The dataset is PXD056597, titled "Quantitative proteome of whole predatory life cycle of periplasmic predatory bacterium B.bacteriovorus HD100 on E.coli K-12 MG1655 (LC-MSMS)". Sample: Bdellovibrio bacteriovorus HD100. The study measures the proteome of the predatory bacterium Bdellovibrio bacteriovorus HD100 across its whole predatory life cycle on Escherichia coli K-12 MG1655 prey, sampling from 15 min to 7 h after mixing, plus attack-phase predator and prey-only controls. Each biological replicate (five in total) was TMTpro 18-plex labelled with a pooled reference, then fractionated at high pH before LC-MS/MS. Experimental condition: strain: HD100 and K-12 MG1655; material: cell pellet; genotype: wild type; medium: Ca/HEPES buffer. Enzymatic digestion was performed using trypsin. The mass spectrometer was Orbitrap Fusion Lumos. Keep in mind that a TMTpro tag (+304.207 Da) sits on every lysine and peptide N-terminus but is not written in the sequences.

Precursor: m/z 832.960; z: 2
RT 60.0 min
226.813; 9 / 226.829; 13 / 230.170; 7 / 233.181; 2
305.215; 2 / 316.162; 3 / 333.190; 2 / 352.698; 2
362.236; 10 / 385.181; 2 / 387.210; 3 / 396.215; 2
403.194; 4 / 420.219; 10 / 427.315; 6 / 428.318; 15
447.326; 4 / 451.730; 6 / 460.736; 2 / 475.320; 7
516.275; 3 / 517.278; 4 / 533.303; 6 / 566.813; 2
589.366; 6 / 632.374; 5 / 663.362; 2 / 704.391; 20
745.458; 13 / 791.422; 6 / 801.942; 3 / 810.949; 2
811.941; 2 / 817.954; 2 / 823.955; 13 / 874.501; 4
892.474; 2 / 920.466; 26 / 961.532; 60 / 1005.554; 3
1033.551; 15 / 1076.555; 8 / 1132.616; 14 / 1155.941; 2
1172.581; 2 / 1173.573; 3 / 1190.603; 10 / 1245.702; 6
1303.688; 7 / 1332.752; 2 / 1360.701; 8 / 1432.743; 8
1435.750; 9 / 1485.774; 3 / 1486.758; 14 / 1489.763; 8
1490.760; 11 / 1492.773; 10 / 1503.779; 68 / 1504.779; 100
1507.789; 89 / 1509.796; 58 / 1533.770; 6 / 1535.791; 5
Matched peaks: 333.190 is y3 +GTR, 420.219 is y4 +S, 533.303 is y5 +I, 632.374 is y6 +V, 745.458 is y7 +I, 874.501 is y8 +E, 961.532 is y9 +S, 1076.555 is y10 +D, 1190.603 is y11 +N, 1303.688 is y12 +L, 362.236 is b1 +G, 475.320 is b2 +L, 589.366 is b3 +N, 704.391 is b4 +D, 791.422 is b5 +S, 920.466 is b6 +E, 1033.551 is b7 +I, 1132.616 is b8 +V, 1245.702 is b9 +I, 316.162 is y3-NH3, 403.194 is y4-NH3, 516.275 is y5-NH3, 1173.573 is y11-NH3, 447.326 is a2, 892.474 is a6, 1005.554 is a7, 823.955 is prec-H2O 2+, 305.215 is intact tag
Likeliest peptide: GLNDSEIVISGTR (prob. 99%)
Modifications: only the fixed ones | Monoisotopic mass: 1663.9066 Da | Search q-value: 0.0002 | Protein match: UDP-glucose 4-epimerase (capE, Q6MME2) | Residues the ladder does not order: G11-R13